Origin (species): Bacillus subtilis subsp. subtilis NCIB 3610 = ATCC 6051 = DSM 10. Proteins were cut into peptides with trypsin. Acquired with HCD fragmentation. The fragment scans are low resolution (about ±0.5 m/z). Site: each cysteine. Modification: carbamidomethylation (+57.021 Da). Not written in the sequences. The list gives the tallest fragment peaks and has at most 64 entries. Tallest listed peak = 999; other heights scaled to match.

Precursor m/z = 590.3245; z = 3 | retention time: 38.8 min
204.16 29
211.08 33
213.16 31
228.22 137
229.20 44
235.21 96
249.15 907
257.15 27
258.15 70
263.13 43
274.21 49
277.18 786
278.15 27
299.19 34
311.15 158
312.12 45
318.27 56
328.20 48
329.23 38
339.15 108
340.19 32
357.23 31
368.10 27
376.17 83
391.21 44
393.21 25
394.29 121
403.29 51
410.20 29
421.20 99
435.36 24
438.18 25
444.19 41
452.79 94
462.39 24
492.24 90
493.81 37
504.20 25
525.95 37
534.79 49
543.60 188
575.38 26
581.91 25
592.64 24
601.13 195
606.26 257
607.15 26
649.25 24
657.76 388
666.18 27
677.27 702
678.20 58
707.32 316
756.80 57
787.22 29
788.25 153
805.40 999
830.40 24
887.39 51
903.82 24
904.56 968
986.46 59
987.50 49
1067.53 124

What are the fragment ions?
y2 = 204.16, b3 = 258.15, y3 = 318.27, b4-H2O = 339.15, b4 = 357.23, b9^2 = 421.20, y9^2 = 493.81, y10^2 = 543.60, y11^2 = 601.13, y12^2 = 657.76, y13^2 = 707.32, y7 = 830.40, y9 = 986.46, y10-H2O = 1067.53

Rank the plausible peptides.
{"EGAVVIDVGVNRLENGK": "99%"}

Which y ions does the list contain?
y2, y3, y7, y9, y10, y11, y12 and y13.

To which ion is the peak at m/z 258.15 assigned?
That peak, m/z 258.15, is b3: the first 3 residues (EGA), charge 1+.